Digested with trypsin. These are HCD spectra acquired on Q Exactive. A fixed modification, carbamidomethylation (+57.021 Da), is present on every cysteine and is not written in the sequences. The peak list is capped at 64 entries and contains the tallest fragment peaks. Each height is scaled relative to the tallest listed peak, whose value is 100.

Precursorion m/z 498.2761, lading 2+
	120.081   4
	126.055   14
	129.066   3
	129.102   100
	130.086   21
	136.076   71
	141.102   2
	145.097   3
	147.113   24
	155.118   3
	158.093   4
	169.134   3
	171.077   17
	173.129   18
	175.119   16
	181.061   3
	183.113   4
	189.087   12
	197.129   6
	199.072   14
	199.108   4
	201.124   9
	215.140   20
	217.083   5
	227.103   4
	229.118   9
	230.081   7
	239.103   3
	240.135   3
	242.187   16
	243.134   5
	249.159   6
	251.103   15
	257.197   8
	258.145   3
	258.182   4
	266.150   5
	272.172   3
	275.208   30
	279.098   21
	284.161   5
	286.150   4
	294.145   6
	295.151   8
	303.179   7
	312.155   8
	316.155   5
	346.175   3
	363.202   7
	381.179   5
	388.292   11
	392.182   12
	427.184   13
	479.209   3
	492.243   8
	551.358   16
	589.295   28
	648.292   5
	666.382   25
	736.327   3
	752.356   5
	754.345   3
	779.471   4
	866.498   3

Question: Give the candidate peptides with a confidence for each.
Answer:
  ESIDYLKK 99%

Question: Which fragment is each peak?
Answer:
129.102 y1-H2O
136.076 imm Y
275.208 y2
666.382 y5
147.113 y1
130.086 y1-NH3
551.358 y4
199.072 b2-H2O
427.184 b4-H2O
189.087 a2
392.182 internal IDY
388.292 y3
257.197 y2-H2O
312.155 b3-H2O
217.083 b2
779.471 y6
258.182 y2-NH3
866.498 y7

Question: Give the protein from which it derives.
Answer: Glutamate mutase epsilon subunit (glmE, Q73KI2), residues 34 to 41.

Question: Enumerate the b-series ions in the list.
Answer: b2.